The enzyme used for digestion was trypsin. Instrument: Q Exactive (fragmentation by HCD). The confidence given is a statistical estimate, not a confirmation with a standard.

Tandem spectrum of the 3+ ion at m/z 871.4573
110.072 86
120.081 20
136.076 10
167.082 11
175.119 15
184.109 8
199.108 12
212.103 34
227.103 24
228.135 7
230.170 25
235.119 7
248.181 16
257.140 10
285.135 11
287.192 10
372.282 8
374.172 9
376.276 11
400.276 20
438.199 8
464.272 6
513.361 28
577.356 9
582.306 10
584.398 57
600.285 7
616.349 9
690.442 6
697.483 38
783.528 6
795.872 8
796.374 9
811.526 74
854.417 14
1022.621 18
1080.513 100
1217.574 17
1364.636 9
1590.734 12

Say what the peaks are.
175.12 y1, 582.31 y4, 854.42 y7, 1080.51 y9, 1217.57 y10, 1364.64 y11, 1590.73 y13, 795.87 y13^2, 287.19 b1, 400.28 b2, 513.36 b3, 584.40 b4, 697.48 b5, 811.53 b6, 1022.62 b8, 600.29 y10-H2O^2, 372.28 a2, 783.53 a6, 184.11 int(NP-CO), 199.11 int(PE-CO), 212.10 int(NP), 227.10 int(PE), 228.14 int(LN), 235.12 int(HP), 257.14 int(FH-CO), 285.14 int(FH), 374.17 int(PEF), 438.20 int(PNPE), 110.07 imm H, 120.08 imm F, 136.08 imm Y, 230.17 intact tag, 796.37 y13^2 iso1

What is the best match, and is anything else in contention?
- (tmt)-GILALNPNPEFHPESANPFYR, confident, 99%

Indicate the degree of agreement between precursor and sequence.
Error in ppm: +4.4 (calculated m/z 871.4535).

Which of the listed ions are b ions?
b1, b2, b3, b4, b5, b6 and b8.